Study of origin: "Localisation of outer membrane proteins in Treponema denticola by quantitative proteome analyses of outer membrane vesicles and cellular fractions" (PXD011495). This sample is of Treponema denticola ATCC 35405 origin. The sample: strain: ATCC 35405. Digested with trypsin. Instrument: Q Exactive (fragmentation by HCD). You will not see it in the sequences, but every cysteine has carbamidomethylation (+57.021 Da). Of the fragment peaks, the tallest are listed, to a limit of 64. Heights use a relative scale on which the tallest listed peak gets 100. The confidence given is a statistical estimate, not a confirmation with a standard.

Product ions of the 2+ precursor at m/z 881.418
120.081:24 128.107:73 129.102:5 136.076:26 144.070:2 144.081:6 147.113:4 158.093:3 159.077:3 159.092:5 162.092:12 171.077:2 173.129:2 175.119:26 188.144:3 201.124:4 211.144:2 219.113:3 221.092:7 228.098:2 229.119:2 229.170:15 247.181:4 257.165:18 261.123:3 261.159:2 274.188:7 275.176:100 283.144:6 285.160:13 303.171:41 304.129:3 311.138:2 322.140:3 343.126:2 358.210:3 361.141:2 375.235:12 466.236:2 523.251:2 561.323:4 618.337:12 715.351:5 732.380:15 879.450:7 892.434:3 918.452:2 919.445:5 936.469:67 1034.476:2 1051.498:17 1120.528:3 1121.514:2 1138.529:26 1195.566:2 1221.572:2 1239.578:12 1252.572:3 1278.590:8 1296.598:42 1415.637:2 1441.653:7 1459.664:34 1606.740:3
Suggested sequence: (+42.01)-LFYGTSDGFNGWTVR
Match probability: 80%
Lower-ranked matches: something else, 20%
Measured neutral mass: 1760.821 Da
Assignments:
* 175.119 = y1
* 274.188 = y2
* 375.235 = y3
* 618.337 = y5
* 732.380 = y6
* 879.450 = y7
* 936.469 = y8
* 1051.498 = y9
* 1138.529 = y10
* 1239.578 = y11
* 1296.598 = y12
* 1459.664 = y13
* 1606.740 = y14
* 303.171 = b2
* 466.236 = b3
* 523.251 = b4
* 158.093 = y1-NH3
* 257.165 = y2-NH3
* 358.210 = y3-NH3
* 715.351 = y6-NH3
* 918.452 = y8-H2O
* 919.445 = y8-NH3
* 1034.476 = y9-NH3
* 1120.528 = y10-H2O
* 1221.572 = y11-H2O
* 1278.590 = y12-H2O
* 1441.653 = y13-H2O
* 285.160 = b2-H2O
* 128.107 = a1
* 275.176 = a2
* 159.077 = int(GT)
* 173.129 = int(TV-CO)
* 201.124 = int(TV)
* 221.092 = int(YG)
* 283.144 = int(FY-CO)
* 304.129 = int(YGT-H2O)
* 311.138 = int(FY)
* 322.140 = int(YGT)
* 120.081 = imm. F
* 136.076 = imm. Y
* 159.092 = imm. W